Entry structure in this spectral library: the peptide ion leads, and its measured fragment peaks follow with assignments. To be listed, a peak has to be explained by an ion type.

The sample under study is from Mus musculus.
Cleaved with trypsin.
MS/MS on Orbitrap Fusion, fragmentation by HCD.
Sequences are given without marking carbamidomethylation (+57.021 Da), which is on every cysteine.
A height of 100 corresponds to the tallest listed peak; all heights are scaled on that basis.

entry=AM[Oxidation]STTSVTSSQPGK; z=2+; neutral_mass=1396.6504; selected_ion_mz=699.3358
m/z	Abundance	ion
129.102	12	y(1)-18
130.087	3	y(1)-17
147.113	10	y(1)
155.081	10	b(2)-64
171.076	4	int. ST-18
189.088	5	int. ST
204.134	15	y(2)
219.080	36	b(2)
242.116	8	b(3)-64
283.179	5	y(3)-18
288.098	4	b(3)-18
301.188	100	y(3)
306.115	11	b(3)
412.221	16	y(4)-17
516.283	8	y(5)
603.315	13	y(6)
704.355	27	y(7)
803.425	11	y(8)
890.458	20	y(9)
991.495	16	y(10)
1179.584	22	y(12)
//
Conf.: 0.99

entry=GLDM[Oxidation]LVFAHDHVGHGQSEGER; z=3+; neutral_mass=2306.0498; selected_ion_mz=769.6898
m/z	Abundance	ion
171.112	19	b(2)
175.119	22	y(1)
237.134	5	int. HV
253.094	19	int. HD
263.070	38	int. DM[Oxidation]
286.141	41	b(3)
356.170	7	int. FAH
361.184	19	y(3)
369.180	8	b(4)-64
376.155	17	int. LDM[Oxidation]
433.179	21	b(4)
450.206	13	y(8)(2+)
471.203	17	int. FAHD
478.712	6	y(9)(2+)
482.259	15	b(5)-64
490.231	6	y(4)
518.267	13	a(5)
528.248	9	y(10)(2+)
546.256	9	b(5)
577.267	13	y(5)
588.271	9	y(11)-17(2+)
596.778	15	y(11)(2+)
654.294	17	y(12)(2+)
705.323	9	y(6)
713.818	6	y(13)-18(2+)
714.316	8	y(13)-17(2+)
722.824	32	y(13)(2+)
749.345	8	y(14)-18(2+)
758.340	35	y(14)(2+)
762.342	52	y(7)
822.871	14	y(15)-18(2+)
831.874	63	y(15)(2+)
872.906	6	y(16)-17(2+)
881.407	44	y(16)(2+)
899.401	26	y(8)
937.957	18	y(17)(2+)
956.421	100	y(9)
1055.487	36	y(10)
1192.549	38	y(11)
1307.577	22	y(12)
1444.615	7	y(13)
//
Conf.: 0.99

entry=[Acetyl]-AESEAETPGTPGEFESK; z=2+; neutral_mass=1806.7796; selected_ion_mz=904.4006
m/z	Abundance	ion
147.112	3	y(1)
155.081	3	int. PG
183.075	2	int. EA-18
189.087	2	int. ES-28
199.071	29	int. ES-18
201.087	10	int. EA
213.087	4	int. ET-18
216.135	2	y(2)-18
217.082	15	int. ES
231.099	4	int. ET
234.145	12	y(2)
238.118	3	int. TPG-18
243.098	30	b(2)
256.130	7	int. TPG
277.119	2	int. EF
284.125	18	int. PGE
288.120	11	int. SEA
302.136	12	a(3)
312.120	61	b(3)-18
328.115	12	int. ESE-18
330.130	26	b(3)
345.177	6	y(3)-18
346.126	3	int. ESE
357.179	3	int. TPGT
363.188	6	y(3)
417.164	8	int. ESEA
431.190	12	int. PGEF
441.163	71	b(4)-18
459.174	41	b(4)
510.256	20	y(4)
512.205	6	b(5)-18
530.211	34	b(5)
539.246	6	int. PGTPGE
560.236	15	int. PGEFE
639.298	4	y(5)
647.264	7	int. PGEFES
659.259	5	b(6)
696.316	5	y(6)
760.301	4	b(7)
775.365	10	y(7)-18
793.374	100	y(7)
876.409	5	y(8)-18
894.421	8	y(8)
933.432	3	y(9)-18
951.442	12	y(9)
1030.481	16	y(10)-18
1048.493	82	y(10)
1131.523	4	y(11)-18
1149.540	17	y(11)
1260.568	4	y(12)-18
1278.578	5	y(12)
1331.605	2	y(13)-18
//
Conf.: 0.99

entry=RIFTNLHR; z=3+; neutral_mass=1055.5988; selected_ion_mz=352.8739
m/z	Abundance	ion
110.071	34	imm H
112.086	15	imm R-17
120.080	73	imm F
156.592	8	y(2)(2+)
157.108	20	y(1)-18
158.092	18	y(1)-17
175.119	100	y(1)
242.198	30	a(2)
251.152	7	int. LH
253.167	10	b(2)-17
270.194	35	b(2)
294.168	6	y(2)-18
295.153	8	y(2)-17
312.179	29	y(2)
389.264	34	a(3)
400.231	4	b(3)-17
417.263	19	b(3)
425.267	9	y(3)
490.312	8	a(4)
500.300	13	b(4)-18
518.311	6	b(4)
522.281	6	y(4)-17
604.361	5	a(5)
615.337	4	b(5)-17
632.358	7	b(5)
//
Conf.: 0.99